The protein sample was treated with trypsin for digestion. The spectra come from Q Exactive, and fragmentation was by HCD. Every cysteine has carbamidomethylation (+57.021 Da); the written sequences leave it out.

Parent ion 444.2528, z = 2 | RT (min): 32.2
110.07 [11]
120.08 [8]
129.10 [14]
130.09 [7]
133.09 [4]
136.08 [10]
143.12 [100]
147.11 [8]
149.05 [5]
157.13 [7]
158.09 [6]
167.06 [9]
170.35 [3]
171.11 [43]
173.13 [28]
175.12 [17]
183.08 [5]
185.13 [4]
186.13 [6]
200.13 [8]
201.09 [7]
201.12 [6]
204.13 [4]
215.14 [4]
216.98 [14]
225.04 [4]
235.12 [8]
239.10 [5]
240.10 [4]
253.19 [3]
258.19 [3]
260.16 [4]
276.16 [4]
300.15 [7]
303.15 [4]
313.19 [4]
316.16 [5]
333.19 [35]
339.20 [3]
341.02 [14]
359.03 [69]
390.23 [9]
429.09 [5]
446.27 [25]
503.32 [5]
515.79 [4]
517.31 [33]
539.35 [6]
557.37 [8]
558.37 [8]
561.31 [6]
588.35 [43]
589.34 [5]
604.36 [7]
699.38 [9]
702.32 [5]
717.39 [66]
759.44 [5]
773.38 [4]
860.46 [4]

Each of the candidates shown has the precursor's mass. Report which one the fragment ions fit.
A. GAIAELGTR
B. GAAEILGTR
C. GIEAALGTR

Which one? C, GIEAALGTR. Ion types: b and y; matched: 6 for A, 5 for B and 9 for C.

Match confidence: 99%
Matched peaks: 143.12 a2+, 717.39 y7+, 588.35 y6+, 171.11 b2+, 333.19 y3+, 517.31 y5+, 446.27 y4+, 175.12 y1+, 699.38 y7-H2O+, 300.15 b3+, 157.13 internal AL-CO, 201.09 internal EA, 158.09 y1-NH3+, 316.16 y3-NH3+, 183.08 internal EA-H2O, 276.16 y2+, 185.13 internal AL